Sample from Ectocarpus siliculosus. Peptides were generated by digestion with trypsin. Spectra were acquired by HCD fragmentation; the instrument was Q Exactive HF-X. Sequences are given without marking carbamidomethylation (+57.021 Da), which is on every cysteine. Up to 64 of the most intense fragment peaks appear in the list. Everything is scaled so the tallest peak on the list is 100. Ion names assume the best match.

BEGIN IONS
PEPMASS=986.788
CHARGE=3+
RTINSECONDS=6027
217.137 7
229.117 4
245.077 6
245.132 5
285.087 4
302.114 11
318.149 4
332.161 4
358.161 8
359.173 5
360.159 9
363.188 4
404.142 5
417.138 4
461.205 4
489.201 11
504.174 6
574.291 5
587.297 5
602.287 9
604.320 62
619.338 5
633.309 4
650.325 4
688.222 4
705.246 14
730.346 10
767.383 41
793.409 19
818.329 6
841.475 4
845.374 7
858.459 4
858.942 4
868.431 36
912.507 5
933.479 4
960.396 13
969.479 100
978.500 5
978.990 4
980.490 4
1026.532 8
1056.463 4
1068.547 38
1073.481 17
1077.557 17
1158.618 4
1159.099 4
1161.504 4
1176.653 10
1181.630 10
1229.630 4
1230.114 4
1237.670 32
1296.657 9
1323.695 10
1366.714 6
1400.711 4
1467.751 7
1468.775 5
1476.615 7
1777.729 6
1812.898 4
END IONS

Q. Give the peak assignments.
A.
- 604.32: y5
- 767.38: y6
- 868.43: y7
- 969.48: y8
- 1068.55: y9
- 1181.63: y10
- 1296.66: y11
- 245.13: b2
- 360.16: b3
- 489.20: b4
- 602.29: b5
- 730.35: b6
- 845.37: b7
- 960.40: b8
- 1073.48: b9
- 1476.62: b13
- 1777.73: b15
- 587.30: y5-NH3
- 1056.46: b9-NH3
- 217.14: a2
- 332.16: a3
- 461.21: a4
- 574.29: a5
- 229.12: int(LD)
- 245.08: int(DE)
- 302.11: int(DW)
- 358.16: int(LDE)
- 404.14: int(SNSD)
- 417.14: int(DWD)
- 504.17: int(SDWD)

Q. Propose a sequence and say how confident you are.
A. MLDELQDDISNSDWDLVTTYPNAFR
Match confidence: confident, 99%
Next best: none found
Probable second peptide in the scan: FAGFNLFVGNIPFSVSEK [z=2] - y3 363.19, b6 650.33, y7 793.41, y10 1077.56, y12 1323.70